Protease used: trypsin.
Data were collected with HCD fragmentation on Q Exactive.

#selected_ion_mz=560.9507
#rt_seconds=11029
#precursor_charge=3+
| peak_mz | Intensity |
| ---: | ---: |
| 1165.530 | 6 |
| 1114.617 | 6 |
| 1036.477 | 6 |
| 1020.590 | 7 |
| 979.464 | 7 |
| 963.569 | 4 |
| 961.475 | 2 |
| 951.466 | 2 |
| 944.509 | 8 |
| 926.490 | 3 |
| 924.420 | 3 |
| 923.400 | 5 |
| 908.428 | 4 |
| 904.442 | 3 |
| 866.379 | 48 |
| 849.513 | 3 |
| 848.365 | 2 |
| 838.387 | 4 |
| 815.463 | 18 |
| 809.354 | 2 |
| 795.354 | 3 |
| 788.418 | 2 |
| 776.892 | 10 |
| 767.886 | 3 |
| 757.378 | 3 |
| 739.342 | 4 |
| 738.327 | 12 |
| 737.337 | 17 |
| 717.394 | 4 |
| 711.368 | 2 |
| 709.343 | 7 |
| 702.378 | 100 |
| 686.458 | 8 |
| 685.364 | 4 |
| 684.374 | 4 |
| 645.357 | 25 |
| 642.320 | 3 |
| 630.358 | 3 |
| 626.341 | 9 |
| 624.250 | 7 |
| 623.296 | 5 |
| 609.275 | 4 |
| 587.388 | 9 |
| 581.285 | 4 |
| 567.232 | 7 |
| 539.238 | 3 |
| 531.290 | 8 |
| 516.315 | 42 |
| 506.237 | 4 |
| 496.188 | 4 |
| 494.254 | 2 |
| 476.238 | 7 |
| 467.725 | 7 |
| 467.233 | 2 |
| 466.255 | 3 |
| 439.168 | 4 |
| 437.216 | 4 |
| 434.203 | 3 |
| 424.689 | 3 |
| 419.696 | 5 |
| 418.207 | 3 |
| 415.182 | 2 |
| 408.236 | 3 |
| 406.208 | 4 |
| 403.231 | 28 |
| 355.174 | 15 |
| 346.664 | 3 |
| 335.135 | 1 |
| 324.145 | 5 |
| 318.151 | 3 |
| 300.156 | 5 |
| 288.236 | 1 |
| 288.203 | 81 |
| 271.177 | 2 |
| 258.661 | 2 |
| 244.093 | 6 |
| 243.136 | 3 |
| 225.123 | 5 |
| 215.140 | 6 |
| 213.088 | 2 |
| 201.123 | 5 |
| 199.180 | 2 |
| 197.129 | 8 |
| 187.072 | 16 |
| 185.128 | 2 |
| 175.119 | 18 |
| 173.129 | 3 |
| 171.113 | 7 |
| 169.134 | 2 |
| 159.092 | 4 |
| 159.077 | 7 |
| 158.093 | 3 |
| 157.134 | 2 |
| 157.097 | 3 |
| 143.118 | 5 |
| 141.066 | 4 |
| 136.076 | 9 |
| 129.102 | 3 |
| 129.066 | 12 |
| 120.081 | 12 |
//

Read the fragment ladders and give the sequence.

The neutral mass of the precursor (m/z 560.9507, 3+) is 1679.830 Da.

The y ladder begins at 19.018 (water plus a proton) and is read from the C-terminus:
y1 175.119: +156.101 = R
y2 288.203: +113.084 = L/I
y3 403.231: +115.028 = D
y4 516.315: +113.084 = L/I
y5 645.357: +129.042 = E
y6 702.378: +57.021 = G
y7 815.463: +113.085 = L/I
y8 944.509: +129.046 = E
y10 1114.617: +170.108 = a mass that would fit A + V, or G + L/I
Intact peptide (MH+) less the final y ion: 566.22 = a gap that this step does not resolve

Here is the b series, read from the N-terminus and starting from a proton (1.007):
b(n) 129.066: +128.059 = a mass that would fit Q, or A + G
b(n) 244.093: +115.027 = D
b(n) 567.232: +323.139 = a mass that would fit H + W
b(n) 624.250: +57.018 = G
b(n) 737.337: +113.087 = L/I
b(n) 866.379: +129.042 = E
b(n) 979.464: +113.085 = L/I
b(n) 1036.477: +57.013 = G
b(n) 1165.530: +129.053 = E

Partial sequence: (128.059 Da)D(323.139 Da)GLELGELDLR. Mass does not tell L from I, so L stands for either.

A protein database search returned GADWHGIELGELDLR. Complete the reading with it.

The gap of 128.059 is GA, calculated 128.059.
The gap of 323.139 is WH, calculated 323.138.
Total: 1679.827 Da calculated, 1679.830 Da from the precursor.

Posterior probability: 99%
Ions assigned: {"y1": 175.12, "y2": 288.20, "y3": 403.23, "y4": 516.32, "y4^2": 258.66, "y5": 645.36, "y6": 702.38, "y7": 815.46, "y7^2": 408.24, "y8": 944.51, "y10": 1114.62, "y11^2": 626.34, "y13^2": 776.89, "b2": 129.07, "b3": 244.09, "b5": 567.23, "b6": 624.25, "b7": 737.34, "b8": 866.38, "b9": 979.46, "b10": 1036.48, "b11": 1165.53, "y1-NH3": 158.09, "y2-NH3": 271.18, "y6-H2O": 684.37, "y8-H2O": 926.49, "y13-H2O^2": 767.89, "b8-H2O": 848.37, "b8-H2O^2": 424.69, "a5": 539.24, "a7": 709.34, "a8": 838.39, "a9": 951.47, "internal GI-CO": 143.12, "internal AD-CO": 159.08, "internal GI": 171.11, "internal AD": 187.07, "internal IE-CO": 215.14, "internal IE-H2O": 225.12, "internal IE": 243.14, "internal GIE": 300.16, "internal WH": 324.15, "internal GELD": 415.18, "internal HGIE": 437.22, "internal WHGI": 494.25, "imm. W": 159.09}